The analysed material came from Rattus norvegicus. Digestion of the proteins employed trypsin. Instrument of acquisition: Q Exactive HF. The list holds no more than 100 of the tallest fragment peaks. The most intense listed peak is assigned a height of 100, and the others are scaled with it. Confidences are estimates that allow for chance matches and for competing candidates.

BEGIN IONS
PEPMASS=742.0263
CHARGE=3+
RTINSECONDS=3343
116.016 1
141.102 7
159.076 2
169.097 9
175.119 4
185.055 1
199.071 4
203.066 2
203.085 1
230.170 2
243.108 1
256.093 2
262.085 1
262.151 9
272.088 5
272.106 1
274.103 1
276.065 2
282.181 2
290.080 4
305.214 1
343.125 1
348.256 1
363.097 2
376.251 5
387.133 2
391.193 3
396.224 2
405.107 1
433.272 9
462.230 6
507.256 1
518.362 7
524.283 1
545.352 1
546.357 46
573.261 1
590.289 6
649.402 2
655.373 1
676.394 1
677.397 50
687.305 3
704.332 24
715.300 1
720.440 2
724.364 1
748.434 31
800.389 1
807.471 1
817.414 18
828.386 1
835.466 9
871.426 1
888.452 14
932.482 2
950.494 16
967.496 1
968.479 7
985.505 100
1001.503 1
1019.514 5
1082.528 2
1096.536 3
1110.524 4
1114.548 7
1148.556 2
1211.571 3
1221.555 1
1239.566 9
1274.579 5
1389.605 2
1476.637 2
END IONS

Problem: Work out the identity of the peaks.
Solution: y1 +R (175.119); y2 +S (262.151); y3 +E (391.193); y4 +A (462.230); y5 +Q (590.289); y6 +N (704.332); y7 +L (817.414); y8 +A (888.452); y9 +P (985.505); y10 +E (1114.548); y11 +C[Carbamidomethyl] (1274.579); y12 +D (1389.605); y13 +S (1476.637); b1 +[TMTpro]-A (376.251); b2 +G (433.272); b3 +I (546.357); b4 +M (677.397); b5 +A (748.434); b6 +S (835.466); b7 +D (950.494); b8 +C[Carbamidomethyl] (1110.524); b9 +E (1239.566); y5-NH3 (573.261); y6-NH3 (687.305); y7-NH3 (800.389); y8-NH3 (871.426); y9-H2O (967.496); y9-NH3 (968.479); y10-H2O (1096.536); b7-H2O (932.482); b9-H2O (1221.555); a1 (348.256); a3 (518.362); a4 (649.402); a5 (720.440); a6 (807.471); a8 (1082.528); a9 (1211.571); int PA-CO (141.102); int AS (159.076); int PA (169.097); int SD-H2O (185.055); int SD (203.066); int MA (203.085); int NQ (243.108); int ASD-H2O (256.093); int C[Carbamidomethyl]E-CO (262.085); int ASD (274.103); int DC[Carbamidomethyl] (276.065); int PAL (282.181); int C[Carbamidomethyl]E (290.080); int SDC[Carbamidomethyl] (363.097); int C[Carbamidomethyl]EP (387.133); int PALN (396.224); int DC[Carbamidomethyl]E (405.107); int PALNQ (524.283); cleaved tag (305.214)

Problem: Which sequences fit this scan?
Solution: {"[TMTpro]-AGIMASDC[Carbamidomethyl]EPALNQAESR": "very strong"}

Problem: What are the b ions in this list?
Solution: b1, b2, b3, b4, b5, b6, b7, b8 and b9.

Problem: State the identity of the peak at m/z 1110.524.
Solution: That peak, m/z 1110.524, is b8: the first 8 residues (AGIMASDC), charge 1+.

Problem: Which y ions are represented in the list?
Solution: y1, y2, y3, y4, y5, y6, y7, y8, y9, y10, y11, y12 and y13.